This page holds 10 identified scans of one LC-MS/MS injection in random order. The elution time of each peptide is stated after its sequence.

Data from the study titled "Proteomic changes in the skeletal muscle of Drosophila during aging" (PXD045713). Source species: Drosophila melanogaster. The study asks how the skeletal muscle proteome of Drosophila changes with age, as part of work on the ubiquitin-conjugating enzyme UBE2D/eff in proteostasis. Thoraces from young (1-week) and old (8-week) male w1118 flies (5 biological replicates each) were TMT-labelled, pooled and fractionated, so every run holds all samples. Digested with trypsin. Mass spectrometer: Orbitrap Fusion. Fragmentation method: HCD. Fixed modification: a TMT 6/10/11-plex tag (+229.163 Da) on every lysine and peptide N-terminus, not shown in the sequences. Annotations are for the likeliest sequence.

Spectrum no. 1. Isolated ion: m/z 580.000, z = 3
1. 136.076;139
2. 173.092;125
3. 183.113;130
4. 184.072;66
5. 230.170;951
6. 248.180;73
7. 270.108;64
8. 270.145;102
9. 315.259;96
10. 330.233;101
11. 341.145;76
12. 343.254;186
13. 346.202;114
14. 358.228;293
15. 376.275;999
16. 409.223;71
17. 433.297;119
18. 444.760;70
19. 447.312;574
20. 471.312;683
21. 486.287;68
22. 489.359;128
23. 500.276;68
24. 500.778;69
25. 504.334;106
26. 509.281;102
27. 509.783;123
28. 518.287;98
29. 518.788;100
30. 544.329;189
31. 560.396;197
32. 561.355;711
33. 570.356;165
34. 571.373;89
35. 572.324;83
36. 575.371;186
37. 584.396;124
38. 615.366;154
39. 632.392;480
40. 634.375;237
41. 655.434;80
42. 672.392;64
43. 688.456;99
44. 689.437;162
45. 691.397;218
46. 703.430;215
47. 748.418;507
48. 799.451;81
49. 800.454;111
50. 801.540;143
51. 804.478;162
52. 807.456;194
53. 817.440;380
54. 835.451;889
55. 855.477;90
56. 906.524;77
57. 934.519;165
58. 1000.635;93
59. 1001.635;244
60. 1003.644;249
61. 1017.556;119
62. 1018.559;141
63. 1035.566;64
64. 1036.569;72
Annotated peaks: 376.275 y1, 447.312 y2, 561.355 y3, 632.392 y4, 703.430 y5, 804.478 y6, 343.254 b1, 471.312 b2, 634.375 b3, 691.397 b4, 748.418 b5, 835.451 b6, 934.519 b7, 1035.566 b8, 544.329 y3-NH3, 615.366 y4-NH3, 817.440 b6-H2O, 1017.556 b8-H2O, 315.259 a1, 807.456 a6, 906.524 a7, 173.092 internal-TA, 136.076 imm Y, 230.170 tag ion, 1018.559 b8-H2O 13C, 1036.569 b8 13C
Sequence: IQYGGSVTAANAK
Confidence: almost certain, 99%
Elution time: 45.1 minutes

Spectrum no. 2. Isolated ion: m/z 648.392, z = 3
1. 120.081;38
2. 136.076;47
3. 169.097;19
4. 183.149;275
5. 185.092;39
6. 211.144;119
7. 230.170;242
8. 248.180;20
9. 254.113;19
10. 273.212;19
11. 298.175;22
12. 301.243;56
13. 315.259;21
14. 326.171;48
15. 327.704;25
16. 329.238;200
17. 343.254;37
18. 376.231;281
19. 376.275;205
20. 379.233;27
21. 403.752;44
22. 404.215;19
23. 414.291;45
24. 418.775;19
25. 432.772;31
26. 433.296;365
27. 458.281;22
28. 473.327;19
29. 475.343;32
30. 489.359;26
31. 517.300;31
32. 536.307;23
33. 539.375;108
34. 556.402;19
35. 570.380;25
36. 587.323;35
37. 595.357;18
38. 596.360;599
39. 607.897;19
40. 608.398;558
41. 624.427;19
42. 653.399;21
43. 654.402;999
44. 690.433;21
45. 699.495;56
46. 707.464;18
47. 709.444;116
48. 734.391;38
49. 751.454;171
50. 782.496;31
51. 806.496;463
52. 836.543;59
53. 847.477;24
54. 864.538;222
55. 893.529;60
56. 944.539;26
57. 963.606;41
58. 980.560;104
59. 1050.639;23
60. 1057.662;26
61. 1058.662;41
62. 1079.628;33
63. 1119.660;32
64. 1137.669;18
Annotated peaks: 376.275 y1, 433.296 y2, 596.360 y3, 709.444 y4, 806.496 y5, 403.752 y5(2+), 893.529 y6, 980.560 y7, 1079.628 y8, 329.238 b1, 539.375 b3, 654.402 b4, 751.454 b5, 864.538 b6, 963.606 b7, 1050.639 b8, 1137.669 b9, 1119.660 b9-H2O, 301.243 a1, 836.543 a6, 183.149 internal-PL-CO, 185.092 internal-SP, 211.144 internal-PL, 298.175 internal-SPI, 326.171 internal-PLD, 536.307 internal-PLDPI, 136.076 imm Y, 230.170 tag ion
Sequence: VPLDPIVSSPIYGK
Confidence: almost certain, 99%
Elution time: 110.6 minutes

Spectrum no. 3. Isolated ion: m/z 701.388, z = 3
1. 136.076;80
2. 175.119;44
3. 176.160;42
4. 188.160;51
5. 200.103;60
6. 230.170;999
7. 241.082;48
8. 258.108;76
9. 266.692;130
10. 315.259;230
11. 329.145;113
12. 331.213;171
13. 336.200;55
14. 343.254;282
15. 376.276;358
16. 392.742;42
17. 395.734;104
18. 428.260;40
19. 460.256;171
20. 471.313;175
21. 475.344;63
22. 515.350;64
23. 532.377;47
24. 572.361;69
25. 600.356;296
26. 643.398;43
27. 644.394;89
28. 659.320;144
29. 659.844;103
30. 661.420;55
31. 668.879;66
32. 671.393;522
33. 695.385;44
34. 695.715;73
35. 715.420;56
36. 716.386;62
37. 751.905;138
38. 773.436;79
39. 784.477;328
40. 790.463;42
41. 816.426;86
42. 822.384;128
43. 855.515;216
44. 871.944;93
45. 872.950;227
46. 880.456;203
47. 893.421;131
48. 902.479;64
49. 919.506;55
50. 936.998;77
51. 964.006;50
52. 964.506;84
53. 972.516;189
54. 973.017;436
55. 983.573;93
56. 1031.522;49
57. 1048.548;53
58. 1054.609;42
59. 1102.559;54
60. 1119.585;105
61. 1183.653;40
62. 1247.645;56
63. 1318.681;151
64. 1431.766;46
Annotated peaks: 376.276 y1, 532.377 y2, 266.692 y2(2+), 661.420 y3, 331.213 y3(2+), 790.463 y4, 395.734 y4(2+), 919.506 y5, 460.256 y5(2+), 1048.548 y6, 1119.585 y7, 1247.645 y8, 1318.681 y9, 659.844 y9(2+), 1431.766 y10, 716.386 y10(2+), 751.905 y11(2+), 816.426 y12(2+), 880.456 y13(2+), 343.254 b1, 471.313 b2, 600.356 b3, 671.393 b4, 784.477 b5, 855.515 b6, 983.573 b7, 1054.609 b8, 1183.653 b9, 515.350 y2-NH3, 644.394 y3-NH3, 773.436 y4-NH3, 902.479 y5-NH3, 1031.522 y6-NH3, 1102.559 y7-NH3, 871.944 y13-NH3(2+), 315.259 a1, 572.361 a3, 643.398 a4, 695.385 parent-H2O(3+), 695.715 parent-NH3(3+), 200.103 internal-AQ, 258.108 internal-QE, 329.145 internal-QEA, 230.170 tag ion
Sequence: IQEAIAQAEEEERK
Confidence: almost certain, 99%
Elution time: 67.7 minutes

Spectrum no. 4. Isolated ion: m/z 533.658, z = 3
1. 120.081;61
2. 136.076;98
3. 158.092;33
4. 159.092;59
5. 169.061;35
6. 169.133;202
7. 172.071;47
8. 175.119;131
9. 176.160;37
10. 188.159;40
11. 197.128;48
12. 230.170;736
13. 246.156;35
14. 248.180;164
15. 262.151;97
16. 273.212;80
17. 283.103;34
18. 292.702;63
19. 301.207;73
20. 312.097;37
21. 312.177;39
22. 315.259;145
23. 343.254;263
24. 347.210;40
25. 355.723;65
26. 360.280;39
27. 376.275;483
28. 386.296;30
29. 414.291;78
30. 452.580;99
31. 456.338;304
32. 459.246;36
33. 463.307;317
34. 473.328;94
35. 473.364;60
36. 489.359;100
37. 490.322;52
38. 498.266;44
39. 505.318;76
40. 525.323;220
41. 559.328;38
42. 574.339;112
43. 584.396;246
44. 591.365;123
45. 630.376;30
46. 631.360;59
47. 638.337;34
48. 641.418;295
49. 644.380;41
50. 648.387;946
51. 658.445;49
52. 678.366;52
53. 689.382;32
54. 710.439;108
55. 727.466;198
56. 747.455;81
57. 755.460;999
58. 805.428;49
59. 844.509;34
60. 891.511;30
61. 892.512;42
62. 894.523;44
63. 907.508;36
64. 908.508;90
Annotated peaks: 376.275 y1, 463.307 y2, 591.365 y3, 648.387 y4, 747.455 y5, 844.509 y6, 343.254 b1, 456.338 b2, 584.396 b3, 641.418 b4, 755.460 b5, 574.339 y3-NH3, 630.376 y4-H2O, 631.360 y4-NH3, 315.259 a1, 727.466 a5, 169.133 internal-PV-CO, 172.071 internal-GN, 197.128 internal-PV, 230.170 tag ion
Sequence: LLQGNPVGQSK
Confidence: almost certain, 99%
Elution time: 55.8 minutes

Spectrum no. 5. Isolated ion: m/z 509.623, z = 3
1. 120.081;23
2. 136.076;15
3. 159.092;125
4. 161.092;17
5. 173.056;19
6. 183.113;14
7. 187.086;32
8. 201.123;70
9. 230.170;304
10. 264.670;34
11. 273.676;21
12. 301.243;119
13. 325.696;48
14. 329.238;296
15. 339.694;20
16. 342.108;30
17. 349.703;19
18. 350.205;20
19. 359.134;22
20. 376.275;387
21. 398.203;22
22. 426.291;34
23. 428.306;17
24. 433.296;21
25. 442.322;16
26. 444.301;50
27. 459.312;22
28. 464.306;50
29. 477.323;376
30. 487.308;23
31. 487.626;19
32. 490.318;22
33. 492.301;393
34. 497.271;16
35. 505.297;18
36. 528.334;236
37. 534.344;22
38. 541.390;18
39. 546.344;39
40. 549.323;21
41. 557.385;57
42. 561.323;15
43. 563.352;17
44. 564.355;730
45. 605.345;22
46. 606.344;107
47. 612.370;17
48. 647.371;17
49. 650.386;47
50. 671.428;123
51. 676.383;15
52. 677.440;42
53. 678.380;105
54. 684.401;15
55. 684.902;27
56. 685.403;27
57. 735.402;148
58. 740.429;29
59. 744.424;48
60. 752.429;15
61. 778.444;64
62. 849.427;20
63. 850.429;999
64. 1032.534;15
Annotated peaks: 376.275 y1, 477.323 y2, 564.355 y3, 677.440 y4, 329.238 b1, 492.301 b2, 678.380 b3, 735.402 b4, 850.429 b5, 459.312 y2-H2O, 546.344 y3-H2O, 273.676 y3-H2O(2+), 1032.534 b7-H2O, 301.243 a1, 464.306 a2, 650.386 a3, 173.056 internal-GD, 183.113 internal-IS-H2O, 201.123 internal-IS, 359.134 internal-WGD, 136.076 imm Y, 159.092 imm W, 230.170 tag ion
Sequence: VYWGDISTK
Confidence: almost certain, 99%
Elution time: 76.0 minutes

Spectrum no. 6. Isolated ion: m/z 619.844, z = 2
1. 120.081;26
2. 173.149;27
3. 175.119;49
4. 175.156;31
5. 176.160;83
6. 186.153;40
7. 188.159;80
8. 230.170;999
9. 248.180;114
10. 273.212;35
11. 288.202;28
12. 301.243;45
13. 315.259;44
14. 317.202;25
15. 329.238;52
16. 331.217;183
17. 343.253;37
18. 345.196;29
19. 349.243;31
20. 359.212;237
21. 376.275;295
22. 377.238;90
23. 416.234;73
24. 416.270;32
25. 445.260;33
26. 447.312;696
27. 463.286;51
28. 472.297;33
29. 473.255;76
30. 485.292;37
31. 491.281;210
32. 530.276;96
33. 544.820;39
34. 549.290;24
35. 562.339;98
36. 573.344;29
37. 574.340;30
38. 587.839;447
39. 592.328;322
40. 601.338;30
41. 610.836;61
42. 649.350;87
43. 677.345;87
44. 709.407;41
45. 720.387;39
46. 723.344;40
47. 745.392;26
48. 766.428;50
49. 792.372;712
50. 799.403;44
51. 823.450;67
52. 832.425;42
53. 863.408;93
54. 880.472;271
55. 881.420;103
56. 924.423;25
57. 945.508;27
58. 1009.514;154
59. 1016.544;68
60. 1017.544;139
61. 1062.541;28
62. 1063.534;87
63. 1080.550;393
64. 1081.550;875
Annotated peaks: 376.275 y1, 447.312 y2, 562.339 y3, 709.407 y4, 766.428 y5, 823.450 y6, 880.472 y7, 359.212 b1, 416.234 b2, 473.255 b3, 530.276 b4, 677.345 b5, 792.372 b6, 863.408 b7, 331.217 a1, 445.260 a3, 649.350 a5, 610.836 parent-H2O(2+), 120.081 imm F, 230.170 tag ion
Sequence: EGGGFDAK
Confidence: almost certain, 99%
Elution time: 34.3 minutes

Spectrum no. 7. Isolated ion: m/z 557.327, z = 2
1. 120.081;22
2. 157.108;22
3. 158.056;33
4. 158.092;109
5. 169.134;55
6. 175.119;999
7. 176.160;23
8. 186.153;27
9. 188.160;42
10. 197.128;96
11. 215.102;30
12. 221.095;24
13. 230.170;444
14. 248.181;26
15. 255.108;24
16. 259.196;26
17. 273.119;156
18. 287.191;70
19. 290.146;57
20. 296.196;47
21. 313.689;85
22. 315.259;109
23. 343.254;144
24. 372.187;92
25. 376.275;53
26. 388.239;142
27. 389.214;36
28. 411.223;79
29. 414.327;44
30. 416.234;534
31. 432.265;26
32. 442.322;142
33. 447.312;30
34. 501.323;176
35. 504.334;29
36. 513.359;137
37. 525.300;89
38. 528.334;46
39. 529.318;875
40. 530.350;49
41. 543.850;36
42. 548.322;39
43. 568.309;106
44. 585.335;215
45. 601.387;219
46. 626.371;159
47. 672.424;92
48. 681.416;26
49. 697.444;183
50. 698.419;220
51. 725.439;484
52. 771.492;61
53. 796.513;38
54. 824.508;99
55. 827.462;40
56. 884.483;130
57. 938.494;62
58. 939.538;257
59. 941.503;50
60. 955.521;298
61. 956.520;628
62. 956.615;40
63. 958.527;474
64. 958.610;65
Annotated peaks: 175.119 y1, 290.146 y2, 389.214 y3, 585.335 y5, 698.419 y6, 827.462 y7, 287.191 b1, 416.234 b2, 529.318 b3, 626.371 b4, 725.439 b5, 824.508 b6, 939.538 b7, 157.108 y1-H2O, 158.092 y1-NH3, 273.119 y2-NH3, 372.187 y3-NH3, 568.309 y5-NH3, 259.196 a1, 388.239 a2, 501.323 a3, 697.444 a5, 796.513 a6, 548.322 parent-H2O(2+), 169.134 internal-PV-CO, 197.128 internal-PV, 215.102 internal-VD, 296.196 internal-PVV, 411.223 internal-PVVD, 230.170 tag ion
Sequence: GELPVVDR
Confidence: almost certain, 99%
Elution time: 43.4 minutes

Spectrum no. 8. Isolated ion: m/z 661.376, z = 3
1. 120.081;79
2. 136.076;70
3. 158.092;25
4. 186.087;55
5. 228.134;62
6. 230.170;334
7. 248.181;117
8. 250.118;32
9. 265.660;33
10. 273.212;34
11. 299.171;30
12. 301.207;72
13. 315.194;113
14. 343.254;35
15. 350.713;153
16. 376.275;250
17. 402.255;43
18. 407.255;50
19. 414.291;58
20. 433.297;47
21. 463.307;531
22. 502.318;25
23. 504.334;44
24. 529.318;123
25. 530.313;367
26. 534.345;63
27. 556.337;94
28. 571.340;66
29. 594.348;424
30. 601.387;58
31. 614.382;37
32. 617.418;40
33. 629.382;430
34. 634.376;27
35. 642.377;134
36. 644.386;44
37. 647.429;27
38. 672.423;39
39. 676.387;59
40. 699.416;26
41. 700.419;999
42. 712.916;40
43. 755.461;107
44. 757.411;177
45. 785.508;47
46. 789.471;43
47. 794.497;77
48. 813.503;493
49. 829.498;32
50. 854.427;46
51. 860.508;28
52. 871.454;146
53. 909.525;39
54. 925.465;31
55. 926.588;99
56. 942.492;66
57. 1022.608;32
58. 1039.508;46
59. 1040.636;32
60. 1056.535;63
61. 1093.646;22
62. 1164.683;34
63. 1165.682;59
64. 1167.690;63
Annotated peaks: 376.275 y1, 463.307 y2, 594.348 y3, 757.411 y4, 871.454 y5, 942.492 y6, 1056.535 y7, 301.207 b1, 402.255 b2, 530.313 b3, 629.382 b4, 700.419 b5, 813.503 b6, 926.588 b7, 1040.636 b8, 854.427 y5-NH3, 925.465 y6-NH3, 1039.508 y7-NH3, 1093.646 b9-H2O, 273.212 a1, 502.318 a3, 601.387 a4, 672.423 a5, 785.508 a6, 158.092 internal-NA-CO, 186.087 internal-NA, 228.134 internal-QV, 299.171 internal-QVA, 136.076 imm Y, 230.170 tag ion
Sequence: ATQVAILNANYMSK
Confidence: almost certain, 99%
Looks chimeric with: ALDFIASK, charge 2, m/z 661.91; its peaks: 414.291 b2, 529.318 b3, 534.345 y3, 647.429 y4, 676.387 b4, 789.471 b5, 794.497 y5, 860.508 b6, 909.525 y6, 1022.608 y7
Elution time: 83.3 minutes

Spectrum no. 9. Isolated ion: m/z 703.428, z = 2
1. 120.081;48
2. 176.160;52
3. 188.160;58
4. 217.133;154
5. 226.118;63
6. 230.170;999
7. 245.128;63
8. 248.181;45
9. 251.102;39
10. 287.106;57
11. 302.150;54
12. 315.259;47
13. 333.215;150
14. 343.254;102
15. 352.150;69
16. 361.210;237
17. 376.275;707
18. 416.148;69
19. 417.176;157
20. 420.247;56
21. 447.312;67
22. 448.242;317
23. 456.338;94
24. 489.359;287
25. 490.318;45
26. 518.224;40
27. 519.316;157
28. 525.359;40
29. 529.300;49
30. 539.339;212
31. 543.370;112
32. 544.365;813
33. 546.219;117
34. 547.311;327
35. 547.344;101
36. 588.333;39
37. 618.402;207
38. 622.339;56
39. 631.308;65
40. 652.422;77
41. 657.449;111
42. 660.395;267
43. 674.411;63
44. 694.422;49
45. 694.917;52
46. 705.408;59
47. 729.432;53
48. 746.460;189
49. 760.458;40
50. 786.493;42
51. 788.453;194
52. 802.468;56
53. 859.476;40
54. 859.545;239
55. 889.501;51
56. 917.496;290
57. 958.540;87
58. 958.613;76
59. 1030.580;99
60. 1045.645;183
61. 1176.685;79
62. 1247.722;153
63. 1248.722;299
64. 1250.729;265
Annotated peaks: 376.275 y1, 489.359 y2, 618.402 y3, 746.460 y4, 859.545 y5, 958.613 y6, 1045.645 y7, 361.210 b1, 448.242 b2, 547.311 b3, 660.395 b4, 788.453 b5, 917.496 b6, 1030.580 b7, 729.432 y4-NH3, 529.300 b3-H2O, 333.215 a1, 420.247 a2, 519.316 a3, 760.458 a5, 889.501 a6, 694.422 parent-H2O(2+), 694.917 parent-NH3(2+), 230.170 tag ion
Sequence: MSVLQELK
Confidence: almost certain, 99%
Looks chimeric with: IISMQQGGDLGQIYK, charge 3, m/z 703.73; its peaks: 456.338 b2, 539.339 y2, 543.370 b3, 652.422 y3, 674.411 b4, 802.468 b5
Elution time: 89.7 minutes

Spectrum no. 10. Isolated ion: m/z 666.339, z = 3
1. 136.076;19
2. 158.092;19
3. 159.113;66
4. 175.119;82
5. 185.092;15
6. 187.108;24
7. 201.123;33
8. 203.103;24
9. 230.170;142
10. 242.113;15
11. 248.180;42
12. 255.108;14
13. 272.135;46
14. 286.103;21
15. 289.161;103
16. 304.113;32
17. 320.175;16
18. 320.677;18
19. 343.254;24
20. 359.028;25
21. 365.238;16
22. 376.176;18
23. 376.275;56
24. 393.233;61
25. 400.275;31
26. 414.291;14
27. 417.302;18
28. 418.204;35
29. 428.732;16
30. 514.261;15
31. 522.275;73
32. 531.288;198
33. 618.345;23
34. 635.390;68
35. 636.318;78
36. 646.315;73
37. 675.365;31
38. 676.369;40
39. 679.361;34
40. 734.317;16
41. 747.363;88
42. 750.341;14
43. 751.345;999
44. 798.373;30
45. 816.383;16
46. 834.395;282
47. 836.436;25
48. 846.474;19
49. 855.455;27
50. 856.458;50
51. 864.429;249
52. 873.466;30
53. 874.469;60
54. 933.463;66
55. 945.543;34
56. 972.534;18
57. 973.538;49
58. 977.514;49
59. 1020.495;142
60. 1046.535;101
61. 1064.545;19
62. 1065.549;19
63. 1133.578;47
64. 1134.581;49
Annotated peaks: 175.119 y1, 289.161 y2, 418.204 y3, 531.288 y4, 646.315 y5, 747.363 y6, 834.395 y7, 933.463 y8, 1020.495 y9, 1133.578 y10, 393.233 b1, 522.275 b2, 636.318 b3, 751.345 b4, 864.429 b5, 977.514 b6, 1064.545 b7, 158.092 y1-NH3, 272.135 y2-NH3, 514.261 y4-NH3, 816.383 y7-H2O, 734.317 b4-NH3, 1046.535 b7-H2O, 365.238 a1, 836.436 a5, 159.113 internal-SV-CO, 187.108 internal-SV, 201.123 internal-LS, 286.103 internal-STD-H2O, 304.113 internal-STD, 136.076 imm Y, 230.170 tag ion, 1065.549 b7 13C, 1134.581 y10 13C
Sequence: YENDILSVSTDLENR
Confidence: almost certain, 99%
Elution time: 82.7 minutes